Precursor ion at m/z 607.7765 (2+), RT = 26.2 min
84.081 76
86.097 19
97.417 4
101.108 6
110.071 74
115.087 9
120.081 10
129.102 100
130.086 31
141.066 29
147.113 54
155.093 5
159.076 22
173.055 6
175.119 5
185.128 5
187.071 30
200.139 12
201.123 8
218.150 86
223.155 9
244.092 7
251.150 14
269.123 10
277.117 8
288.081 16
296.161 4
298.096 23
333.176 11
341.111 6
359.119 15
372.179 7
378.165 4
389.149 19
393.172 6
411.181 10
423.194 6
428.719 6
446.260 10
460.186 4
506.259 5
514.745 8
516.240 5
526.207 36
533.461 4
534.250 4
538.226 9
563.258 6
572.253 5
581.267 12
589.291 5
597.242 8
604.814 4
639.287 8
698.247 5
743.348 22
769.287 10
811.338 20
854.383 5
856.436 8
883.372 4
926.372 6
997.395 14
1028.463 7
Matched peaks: 147.113 [y1 +K]; 218.150 [y2 +A]; 333.176 [y3 +D]; 446.260 [y4 +L]; 743.348 [y6 +HC(+57.02)]; 372.179 [y6^2+]; 856.436 [y7 +L]; 428.719 [y7^2+]; 514.745 [y9^2+ +GD]; 572.253 [y10^2+ +D]; 187.071 [b2 +AD]; 244.092 [b3 +G]; 359.119 [b4 +D]; 769.287 [b7 +LHC(+57.02)]; 997.395 [b9 +LD]; 129.102 [y1-H2O]; 130.086 [y1-NH3]; 200.139 [y2-H2O]; 201.123 [y2-NH3]; 563.258 [y10-H2O^2+]; 341.111 [b4-H2O]; 159.076 [a2]; 173.055 [internal-DG]; 223.155 [internal-LH-CO]; 251.150 [internal-LH]; 288.081 [internal-DGD]; 298.096 [internal-HC(+57.02)]; 389.149 [internal-C(+57.02)LD]; 411.181 [internal-LHC(+57.02)]; 423.194 [internal-GDLH]; 460.186 [internal-C(+57.02)LDA]; 526.207 [internal-DLHC(+57.02)]; 84.081 [imm. K-NH3]; 86.097 [imm. L/I]; 101.108 [imm. K]; 110.071 [imm. H]
Top hit: ADGDLHC(+57.02)LDAK
Reliability: secure, 99%
PTMs: carbamidomethylation on C7
Molecular formula: C49H79N15O19S
Mass error: -1.1 ppm
Share of listed intensity explained: 79%
Bond coverage: 9 of 10
Observed mass: 1213.538 Da

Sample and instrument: The proteins underwent trypsin digestion. MS/MS on Q Exactive, fragmentation by HCD.